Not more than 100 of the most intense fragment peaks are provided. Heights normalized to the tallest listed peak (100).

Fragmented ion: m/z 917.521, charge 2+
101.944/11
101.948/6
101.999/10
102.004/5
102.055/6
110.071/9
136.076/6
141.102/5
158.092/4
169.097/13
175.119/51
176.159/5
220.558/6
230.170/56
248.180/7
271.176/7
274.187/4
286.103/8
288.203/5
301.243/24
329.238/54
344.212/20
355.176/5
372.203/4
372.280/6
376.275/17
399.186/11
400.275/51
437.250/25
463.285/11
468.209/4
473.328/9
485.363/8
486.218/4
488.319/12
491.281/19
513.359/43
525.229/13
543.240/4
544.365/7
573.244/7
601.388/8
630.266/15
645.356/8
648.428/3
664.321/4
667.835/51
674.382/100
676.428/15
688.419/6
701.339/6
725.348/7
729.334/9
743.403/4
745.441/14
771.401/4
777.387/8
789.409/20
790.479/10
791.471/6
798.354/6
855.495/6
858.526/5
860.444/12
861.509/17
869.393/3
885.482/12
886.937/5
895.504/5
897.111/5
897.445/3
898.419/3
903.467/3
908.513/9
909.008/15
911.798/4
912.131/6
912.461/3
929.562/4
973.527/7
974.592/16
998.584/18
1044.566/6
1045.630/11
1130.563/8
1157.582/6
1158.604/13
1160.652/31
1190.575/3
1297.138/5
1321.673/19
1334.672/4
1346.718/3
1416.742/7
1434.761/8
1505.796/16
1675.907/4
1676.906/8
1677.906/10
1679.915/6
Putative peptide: [TMT6plex]-VAIYNAIAN[Deamidated]GETVLR
Certainty: confident
Modified residues: a TMT 6/10/11-plex tag on the N-terminus and deamidation on N9
Formula: C79[13C]4H137N20[15N]O25
Intensity explained: 55%
Backbone bonds with an ion: 12 of 14
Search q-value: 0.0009
From protein: Cytidine deaminase (DQK91_14575, A0A6P1ZG99)
Measured neutral mass: 1833.027 Da
Residues the ladder does not order: G10-E11, T12-V13
Labelled peaks: 175.119 = y1, 288.203 = y2, 488.319 = y4, 674.382 = y6, 789.409 = y7, 860.444 = y8, 973.527 = y9, 1044.566 = y10, 1158.604 = y11, 1321.673 = y12, 1434.761 = y13, 1505.796 = y14, 329.238 = b1, 400.275 = b2, 513.359 = b3, 676.428 = b4, 861.509 = b6, 974.592 = b7, 1045.630 = b8, 1160.652 = b9, 1346.718 = b11, 158.092 = y1-NH3, 271.176 = y2-NH3, 771.401 = y7-H2O, 1416.742 = y13-H2O, 301.243 = a1, 372.280 = a2, 485.363 = a3, 648.428 = a4, 908.513 = parent-H2O(2+), 909.008 = parent-NH3(2+), 102.055 = immonium E, 136.076 = immonium Y, 230.170 = cleaved tag

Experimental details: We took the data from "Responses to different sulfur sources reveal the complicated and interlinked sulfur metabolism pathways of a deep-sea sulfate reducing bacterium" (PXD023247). Species of origin: Oceanidesulfovibrio marinus. Sample details: run type: fraction series; strain: CS1; material: cells. Peptides were generated by digestion with trypsin. The spectra come from Q Exactive Plus, and fragmentation was by HCD.